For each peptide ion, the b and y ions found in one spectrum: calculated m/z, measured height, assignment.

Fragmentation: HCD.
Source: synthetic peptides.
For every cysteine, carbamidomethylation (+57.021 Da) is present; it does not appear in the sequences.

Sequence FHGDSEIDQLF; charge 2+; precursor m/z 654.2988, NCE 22
166.086:180 [y1]
279.170:227 [y2]
285.135:20 [b2]
393.674:18 [b7^2]
407.229:16 [y3]
451.188:138 [b8^2]
457.183:8 [b4]
515.217:476 [b9^2]
522.256:21 [y4]
544.215:9 [b5]
571.759:322 [b10^2]
673.258:98 [b6]
786.342:287 [b7]
901.369:149 [b8]
1029.427:999 [b9]
1142.511:184 [b10]

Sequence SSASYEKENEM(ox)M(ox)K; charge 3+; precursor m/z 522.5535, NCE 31
147.113:58 [y1]
175.071:373 [b2]
246.108:51 [b3]
294.148:47 [y2]
333.140:31 [b4]
441.184:55 [y3]
471.207:79 [y7^2]
535.728:158 [y8^2]
570.226:34 [y4]
617.260:340 [y9^2]
660.776:959 [y10^2]
684.269:57 [y5]
696.294:999 [y11^2]
739.811:219 [y12^2]
813.312:92 [y6]
941.407:75 [y7]
1070.449:39 [y8]

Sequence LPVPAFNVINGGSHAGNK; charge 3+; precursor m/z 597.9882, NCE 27
131.081:25 [y2^2]
147.113:229 [y1]
211.144:289 [b2]
261.156:36 [y2]
310.213:211 [b3]
318.177:56 [y3]
364.178:33 [y8^2]
421.199:54 [y9^2]
477.741:37 [y10^2]
657.831:50 [y13^2]
693.350:64 [y14^2]
727.348:139 [y8]
739.414:186 [b7]
741.876:999 [y15^2]
766.404:57 [b16^2]
791.410:198 [y16^2]
838.482:214 [b8]
839.937:95 [y17^2]
841.391:302 [y9]
954.475:148 [y10]

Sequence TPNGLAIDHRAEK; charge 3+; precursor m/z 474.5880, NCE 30
147.113:243 [y1]
199.108:220 [b2]
320.680:999 [y5^2]
347.193:31 [y3]
434.735:111 [y7^2]
470.254:344 [y8^2]
483.256:26 [b5]
503.294:99 [y4]
526.796:99 [y9^2]
555.307:530 [y10^2]
612.328:951 [y11^2]
638.326:64 [b12^2]
640.353:265 [y5]
660.855:337 [y12^2]
755.379:238 [y6]
782.404:85 [b8]
868.464:139 [y7]
939.501:191 [y8]

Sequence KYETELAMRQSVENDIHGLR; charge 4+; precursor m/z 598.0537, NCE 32
175.119:307 [y1]
241.645:999 [y4^2]
288.203:70 [y2]
292.166:92 [b2]
298.187:606 [y5^2]
345.224:661 [y3]
355.701:48 [y6^2]
412.722:94 [y7^2]
418.213:9 [b7^2]
421.208:71 [b3]
446.555:12 [b11^3]
475.252:19 [y12^3]
477.244:57 [y8^2]
482.283:897 [y4]
522.256:19 [b4]
526.778:27 [y9^2]
542.611:34 [y14^3]
561.784:13 [b9^2]
570.294:16 [y10^2]
580.305:88 [y15^3]
595.367:176 [y5]
623.320:35 [y16^3]
625.814:50 [b10^2]
634.323:15 [y11^2]
651.298:76 [b5]
657.002:106 [y17^3]
669.330:88 [b11^2]
682.330:35 [b17^3]
700.016:93 [y18^3]
701.337:36 [b18^3]
710.394:89 [y6]
712.374:66 [y12^2]
718.864:80 [b12^2]
754.371:110 [y19^3]
764.383:42 [b6]
777.894:90 [y13^2]
783.385:105 [b13^2]
813.412:213 [y14^2]
824.437:84 [y7]
835.420:32 [b7]
840.406:45 [b14^2]
869.954:185 [y15^2]
897.920:292 [b15^2]
934.476:125 [y16^2]
953.480:78 [y8]
954.462:58 [b16^2]
985.000:226 [y17^2]
1049.521:65 [y18^2]
1052.548:14 [y9]

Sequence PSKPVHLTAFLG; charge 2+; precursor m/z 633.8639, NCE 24
185.092:43 [b2]
189.123:136 [y2]
313.187:80 [b3]
336.192:59 [y3]
430.753:30 [b8^2]
466.272:170 [b9^2]
508.277:46 [y5]
509.308:27 [b5]
539.806:881 [b10^2]
585.338:31 [y11^2]
596.348:999 [b11^2]
646.367:74 [b6]
758.420:62 [y7]
759.451:41 [b7]
860.499:51 [b8]
931.536:99 [b9]
954.541:111 [y9]
1078.604:134 [b10]

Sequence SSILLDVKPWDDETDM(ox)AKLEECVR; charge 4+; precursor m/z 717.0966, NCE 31
175.071:126 [b2]
175.119:44 [y1]
274.187:8 [y2]
288.155:374 [b3]
401.239:202 [b4]
434.218:38 [y3]
467.245:55 [y7^2]
502.763:17 [y8^2]
514.324:21 [b5]
563.261:69 [y4]
576.281:67 [y9^2]
633.794:23 [y10^2]
670.624:182 [y16^3]
684.318:46 [y11^2]
692.303:156 [y5]
713.322:238 [y17^3]
746.345:155 [y18^3]
748.840:56 [y12^2]
784.688:321 [y19^3]
805.387:178 [y6]
806.353:119 [y13^2]
822.382:686 [y20^3]
860.077:548 [y21^3]
863.867:90 [y14^2]
897.772:91 [y22^3]
926.782:13 [y23^3]
933.482:51 [y7]
956.906:57 [y15^2]
1004.519:36 [y8]
1005.433:999 [y16^2]
1069.480:82 [y17^2]
1087.538:18 [b19^2]
1119.014:14 [y18^2]
1151.555:20 [y9]
1176.528:35 [y19^2]

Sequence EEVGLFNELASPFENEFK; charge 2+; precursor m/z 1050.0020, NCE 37
147.113:198 [y1]
259.092:964 [b2]
294.181:446 [y2]
415.182:283 [b4]
537.267:619 [y4]
666.309:394 [y5]
910.430:999 [y7]
997.463:650 [y8]
1068.500:412 [y9]
1424.669:216 [y12]

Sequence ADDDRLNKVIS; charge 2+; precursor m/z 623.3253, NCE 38
106.050:22 [y1]
187.071:214 [b2]
219.134:318 [y2]
302.098:57 [b3]
417.125:20 [b4]
464.728:124 [b8^2]
514.262:706 [b9^2]
570.804:58 [b10^2]
573.226:198 [b5]
686.310:96 [b6]
800.353:506 [b7]
928.448:999 [b8]
1027.517:177 [b9]
1059.579:21 [y9]

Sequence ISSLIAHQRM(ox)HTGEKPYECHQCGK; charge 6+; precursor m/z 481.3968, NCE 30
147.113:512 [y1]
201.123:906 [b2]
204.134:345 [y2]
288.155:225 [b3]
364.165:546 [y3]
393.495:266 [y9^3]
395.160:248 [y6^2]
492.223:470 [y4]
589.740:999 [y9^2]
629.282:381 [y5]
721.316:378 [y17^3]
746.819:200 [y12^2]
767.002:309 [y18^3]
789.313:356 [y6]
790.681:342 [y19^3]
918.356:232 [y7]
1178.472:220 [y9]

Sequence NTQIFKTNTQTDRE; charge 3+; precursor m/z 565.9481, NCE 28
148.060:49 [y1]
216.098:481 [b2]
260.622:14 [y4^2]
304.162:110 [y2]
324.651:24 [y5^2]
344.156:221 [b3]
375.175:56 [y6^2]
417.229:10 [b7^2]
419.188:77 [y3]
432.196:4 [y7^2]
457.241:96 [b4]
482.720:18 [y8^2]
520.236:395 [y4]
524.775:24 [b9^2]
546.768:358 [y9^2]
604.309:14 [b5]
620.302:999 [y10^2]
639.328:4 [b11^2]
648.295:184 [y5]
676.844:985 [y11^2]
740.873:722 [y12^2]
749.342:113 [y6]
774.892:67 [b13^2]
791.397:52 [y13^2]
833.452:24 [b7]
863.385:72 [y7]
964.433:168 [y8]
1048.542:6 [b9]
1092.528:40 [y9]
1239.596:40 [y10]

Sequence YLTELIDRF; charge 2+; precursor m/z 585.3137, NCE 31
166.086:15 [y1]
277.155:199 [b2]
322.187:145 [y2]
378.202:53 [b3]
437.214:80 [y3]
507.245:22 [b4]
550.298:202 [y4]
663.382:334 [y5]
792.425:224 [y6]
893.473:999 [y7]
1006.557:87 [y8]

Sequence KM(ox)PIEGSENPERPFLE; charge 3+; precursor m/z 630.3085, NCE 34
148.060:999 [y1]
261.145:243 [y2]
276.138:174 [b2]
308.162:40 [b5^2]
336.673:24 [b6^2]
373.190:19 [b3]
380.189:19 [b7^2]
444.235:320 [y7^2]
486.274:117 [b4]
501.256:26 [y8^2]
505.266:55 [y4]
615.317:80 [b5]
661.367:113 [y5]
672.339:100 [b6]
741.356:114 [b13^2]
758.868:84 [y13^2]
759.371:130 [b7]
790.409:108 [y6]
807.394:67 [y14^2]
814.891:113 [b14^2]
887.462:619 [y7]
1001.505:144 [y8]

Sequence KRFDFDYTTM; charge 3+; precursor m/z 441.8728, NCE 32
150.058:999 [y1]
251.106:294 [y2]
405.201:245 [b6^2]
486.732:47 [b7^2]
547.299:143 [b4]
694.367:75 [b5]
809.394:561 [b6]
972.457:98 [b7]